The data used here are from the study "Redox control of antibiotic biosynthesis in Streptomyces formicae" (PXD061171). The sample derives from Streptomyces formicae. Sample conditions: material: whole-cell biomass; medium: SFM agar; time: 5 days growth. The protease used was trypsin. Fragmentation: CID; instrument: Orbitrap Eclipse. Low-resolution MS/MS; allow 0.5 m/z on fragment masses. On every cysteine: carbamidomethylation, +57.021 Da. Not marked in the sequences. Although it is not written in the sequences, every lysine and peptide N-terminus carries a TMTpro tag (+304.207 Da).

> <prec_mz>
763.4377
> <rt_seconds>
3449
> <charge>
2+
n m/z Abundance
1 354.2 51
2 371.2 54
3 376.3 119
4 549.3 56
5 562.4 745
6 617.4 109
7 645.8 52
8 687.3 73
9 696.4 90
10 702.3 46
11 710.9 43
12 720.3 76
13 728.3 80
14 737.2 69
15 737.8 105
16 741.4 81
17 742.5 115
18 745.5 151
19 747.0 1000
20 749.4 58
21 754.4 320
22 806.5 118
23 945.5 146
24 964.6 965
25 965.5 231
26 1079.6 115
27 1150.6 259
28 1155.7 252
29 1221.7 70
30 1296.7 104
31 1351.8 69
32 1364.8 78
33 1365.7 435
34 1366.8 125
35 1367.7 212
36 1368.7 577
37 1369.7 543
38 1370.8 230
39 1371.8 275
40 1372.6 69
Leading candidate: AADGTGPAPLPVR - 0.99
Theoretical neutral mass: 1524.8585 Da
Mass error: +1.5 ppm
Explained intensity: 43%
Cleavages seen: 7 of 12
From protein: histidine kinase (KY5_7160, A0A291QKT2)
Location: 503-515
Precursor neutral mass: 1524.861 Da
Explained peaks: y3-NH3+ = 354.2 | y3+ = 371.2 | b1+ = 376.3 | b3+ = 562.4 | b5-H2O+ = 702.3 | b5+ = 720.3 | precursor-H2O++ = 754.4 | y8+ = 806.5 | b8+ = 945.5 | y10+ = 964.6 | y10+ isotope = 965.5 | y11+ = 1079.6 | y12+ = 1150.6 | b10+ = 1155.7 | b12+ = 1351.8